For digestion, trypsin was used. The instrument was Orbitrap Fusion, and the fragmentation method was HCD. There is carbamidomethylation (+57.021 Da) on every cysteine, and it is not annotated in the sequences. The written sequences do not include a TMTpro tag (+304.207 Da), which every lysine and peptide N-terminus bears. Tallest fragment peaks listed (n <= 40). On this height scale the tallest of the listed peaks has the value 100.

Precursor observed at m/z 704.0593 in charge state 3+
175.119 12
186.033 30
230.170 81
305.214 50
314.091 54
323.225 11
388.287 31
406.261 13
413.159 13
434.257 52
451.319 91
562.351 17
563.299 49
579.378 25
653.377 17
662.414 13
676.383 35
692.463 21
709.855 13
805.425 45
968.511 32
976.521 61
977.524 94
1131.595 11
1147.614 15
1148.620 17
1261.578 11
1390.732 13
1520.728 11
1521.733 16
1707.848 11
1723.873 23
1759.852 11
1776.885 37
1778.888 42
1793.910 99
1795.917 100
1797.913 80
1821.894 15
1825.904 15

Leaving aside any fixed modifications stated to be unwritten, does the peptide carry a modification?
Modifications to report: none.

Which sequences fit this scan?
1. EELEQREAELQK (firm, 99%)

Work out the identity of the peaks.
451.319  y1
579.378  y2
692.463  y3
653.377  y8(2+)
434.257  b1
563.299  b2
676.383  b3
805.425  b4
709.855  b9(2+)
562.351  y2-17
406.261  a1
305.214  cleaved tag

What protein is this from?
Eukaryotic translation initiation factor 3 subunit A (Eif3a, Q1JU68), residues 592 to 603.

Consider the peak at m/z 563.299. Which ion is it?
m/z 563.299 is labelled b2, which refers to the first 2 residues (EE), charge 1+.

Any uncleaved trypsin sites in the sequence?
Missed cleavages: 1; C-terminal to R6.

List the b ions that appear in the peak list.
b1, b2, b3, b4 and b9.